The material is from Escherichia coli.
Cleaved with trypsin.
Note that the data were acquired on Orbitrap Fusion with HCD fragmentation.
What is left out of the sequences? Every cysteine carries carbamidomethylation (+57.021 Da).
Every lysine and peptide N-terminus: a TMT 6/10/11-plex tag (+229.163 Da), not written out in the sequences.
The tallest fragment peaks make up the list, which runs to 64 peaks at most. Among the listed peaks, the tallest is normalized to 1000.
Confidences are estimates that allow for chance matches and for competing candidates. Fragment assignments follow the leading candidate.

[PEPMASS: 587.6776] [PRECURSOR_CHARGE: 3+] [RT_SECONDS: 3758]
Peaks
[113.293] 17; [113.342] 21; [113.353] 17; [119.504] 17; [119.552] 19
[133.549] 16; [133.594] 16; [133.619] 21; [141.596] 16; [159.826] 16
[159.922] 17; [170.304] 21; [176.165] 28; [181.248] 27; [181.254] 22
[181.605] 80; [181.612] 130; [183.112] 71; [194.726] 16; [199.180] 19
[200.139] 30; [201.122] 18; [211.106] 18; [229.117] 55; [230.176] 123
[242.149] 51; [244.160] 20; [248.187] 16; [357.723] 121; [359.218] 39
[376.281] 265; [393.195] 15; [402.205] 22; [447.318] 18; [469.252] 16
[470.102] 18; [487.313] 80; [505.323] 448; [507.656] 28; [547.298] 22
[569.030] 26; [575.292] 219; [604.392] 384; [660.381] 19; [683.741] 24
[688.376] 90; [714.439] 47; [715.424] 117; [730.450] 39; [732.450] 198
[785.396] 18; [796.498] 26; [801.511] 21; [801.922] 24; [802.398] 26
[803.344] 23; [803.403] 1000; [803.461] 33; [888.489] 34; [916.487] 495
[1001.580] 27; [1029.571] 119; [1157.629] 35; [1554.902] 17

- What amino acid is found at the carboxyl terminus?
  Residue: lysine (K).

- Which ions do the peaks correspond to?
  376.281 -> y(1)+ | 505.323 -> y(2)+ | 604.392 -> y(3)+ | 732.450 -> y(4)+ | 359.218 -> b(1)+ | 575.292 -> b(3)+ | 688.376 -> b(4)+ | 803.403 -> b(5)+ | 916.487 -> b(6)+ | 1029.571 -> b(7)+ | 1157.629 -> b(8)+ | 487.313 -> y(2)-H2O+ | 244.160 -> y(2)-H2O++ | 714.439 -> y(4)-H2O+ | 715.424 -> y(4)-NH3+ | 357.723 -> y(4)-H2O++ | 785.396 -> b(5)-H2O+ | 547.298 -> a(3)+ | 660.381 -> a(4)+ | 888.489 -> a(6)+ | 1001.580 -> a(7)+

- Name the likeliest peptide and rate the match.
  ESEIDLLQVEK (confidence 99%)

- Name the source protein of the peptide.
  Lon protease (lon, P0A9M0), residues 201 to 211.

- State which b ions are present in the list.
  b1, b3, b4, b5, b6, b7 and b8.